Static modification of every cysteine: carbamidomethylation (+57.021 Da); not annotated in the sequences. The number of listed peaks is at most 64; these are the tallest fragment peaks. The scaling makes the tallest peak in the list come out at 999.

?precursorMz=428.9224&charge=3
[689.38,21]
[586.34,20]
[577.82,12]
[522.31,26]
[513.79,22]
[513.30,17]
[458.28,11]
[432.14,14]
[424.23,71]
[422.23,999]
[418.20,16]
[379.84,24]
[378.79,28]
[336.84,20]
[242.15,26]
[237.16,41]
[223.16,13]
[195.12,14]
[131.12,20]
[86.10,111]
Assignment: LQQLIEDLKGK (prob. 0.99)
Mods: none; Elemental formula: C57H101N15O18; Mass error: +0.4 ppm; Intensity explained: 18%; Taxon: Equus caballus; Observed mass: 1283.745 Da; Residues whose order the peaks leave open: E6-D7, L8-K11
Fragment assignments:
m/z 86.10: imm L/I
m/z 223.16: y4++
m/z 242.15: b2
m/z 458.28: y8++
m/z 513.30: y9-H2O++
m/z 513.79: y9-NH3++
m/z 522.31: y9++
m/z 577.82: y10-NH3++
m/z 586.34: y10++
m/z 689.38: y6

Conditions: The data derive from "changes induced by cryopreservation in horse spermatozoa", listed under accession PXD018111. The sample was obtained from Equus caballus. The study examines how cryopreservation changes the proteome of stallion spermatozoa. It uses a split-sample design: each ejaculate was divided into a fresh aliquot and a frozen-thawed aliquot. Samples were pooled per stallion before LC-MS/MS proteomics. Enzymatic digestion was performed using trypsin. Tandem mass spectra were obtained by CID.